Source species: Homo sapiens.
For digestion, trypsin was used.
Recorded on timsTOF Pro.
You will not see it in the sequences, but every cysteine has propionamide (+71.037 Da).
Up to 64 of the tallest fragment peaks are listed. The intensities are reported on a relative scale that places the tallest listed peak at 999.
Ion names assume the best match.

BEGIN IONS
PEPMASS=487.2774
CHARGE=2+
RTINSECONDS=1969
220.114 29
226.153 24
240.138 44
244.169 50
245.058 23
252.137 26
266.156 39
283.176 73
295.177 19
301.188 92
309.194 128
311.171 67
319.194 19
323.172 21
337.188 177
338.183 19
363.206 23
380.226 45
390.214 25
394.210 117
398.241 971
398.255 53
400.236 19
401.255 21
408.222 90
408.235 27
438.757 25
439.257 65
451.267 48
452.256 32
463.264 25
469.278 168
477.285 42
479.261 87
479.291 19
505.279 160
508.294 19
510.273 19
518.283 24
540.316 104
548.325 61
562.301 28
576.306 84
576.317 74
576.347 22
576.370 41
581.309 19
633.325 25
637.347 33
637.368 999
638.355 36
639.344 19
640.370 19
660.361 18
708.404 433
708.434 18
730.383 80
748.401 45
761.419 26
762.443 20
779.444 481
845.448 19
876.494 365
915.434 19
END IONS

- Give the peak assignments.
  m/z 244.169: y_2+
m/z 301.188: y_3+
m/z 398.241: y_4+
m/z 469.278: y_5+
m/z 540.316: y_6+
m/z 637.368: y_7+
m/z 708.404: y_8+
m/z 779.444: y_9+
m/z 876.494: y_10+
m/z 438.757: y_10++
m/z 337.188: b_4+
m/z 505.279: b_6+
m/z 576.317: b_7+
m/z 730.383: b_9+
m/z 283.176: y_3-H2O+
m/z 452.256: y_5-NH3+
m/z 309.194: a_4+
m/z 477.285: a_6+
m/z 548.325: a_7+
m/z 252.137: PGP internal
m/z 311.171: AAPA internal
m/z 323.172: APGP internal
m/z 394.210: PAAPG internal
m/z 479.261: PAAPAA internal

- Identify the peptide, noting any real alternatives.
  #1 PPAAPAAPGPK | 0.99